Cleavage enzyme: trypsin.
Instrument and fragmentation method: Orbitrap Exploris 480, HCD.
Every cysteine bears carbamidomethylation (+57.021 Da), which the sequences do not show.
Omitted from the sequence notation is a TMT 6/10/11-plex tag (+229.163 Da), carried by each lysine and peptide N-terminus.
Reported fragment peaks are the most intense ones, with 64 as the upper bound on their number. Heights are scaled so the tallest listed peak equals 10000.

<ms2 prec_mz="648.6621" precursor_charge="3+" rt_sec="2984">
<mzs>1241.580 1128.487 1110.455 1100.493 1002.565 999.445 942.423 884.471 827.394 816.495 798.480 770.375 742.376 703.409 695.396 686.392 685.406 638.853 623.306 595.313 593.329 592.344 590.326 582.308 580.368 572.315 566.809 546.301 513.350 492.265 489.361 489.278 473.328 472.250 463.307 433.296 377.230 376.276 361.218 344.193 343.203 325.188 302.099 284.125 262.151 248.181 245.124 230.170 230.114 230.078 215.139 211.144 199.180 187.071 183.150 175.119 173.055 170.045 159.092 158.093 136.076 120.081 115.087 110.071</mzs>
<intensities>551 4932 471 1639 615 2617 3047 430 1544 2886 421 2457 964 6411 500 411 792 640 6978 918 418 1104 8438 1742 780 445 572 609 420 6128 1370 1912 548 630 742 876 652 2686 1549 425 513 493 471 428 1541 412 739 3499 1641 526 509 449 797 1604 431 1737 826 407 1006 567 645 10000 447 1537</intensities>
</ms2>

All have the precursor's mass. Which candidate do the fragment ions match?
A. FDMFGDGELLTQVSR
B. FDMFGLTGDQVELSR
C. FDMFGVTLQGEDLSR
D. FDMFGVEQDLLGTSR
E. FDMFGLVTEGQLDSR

Candidate A: FDMFGDGELLTQVSR.

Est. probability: 99%
Ions assigned: 120.08 (imm F) | 158.09 (y1-17) | 173.06 (internal-GD) | 175.12 (y1) | 187.07 (internal-GE) | 215.14 (internal-LT) | 230.08 (internal-GDG) | 230.11 (internal-TQ) | 230.17 (tag ion) | 245.12 (y2-17) | 262.15 (y2) | 302.10 (internal-DGE) | 344.19 (y3-17) | 361.22 (y3) | 472.25 (y4-17) | 489.28 (y4) | 492.27 (b2) | 572.32 (y5-18) | 590.33 (y5) | 595.31 (a3) | 623.31 (b3) | 685.41 (y6-18) | 703.41 (y6) | 742.38 (a4) | 770.38 (b4) | 798.48 (y7-18) | 816.50 (y7) | 827.39 (b5) | 942.42 (b6) | 999.45 (b7) | 1002.57 (y9) | 1100.49 (a8) | 1128.49 (b8) | 1241.58 (b9)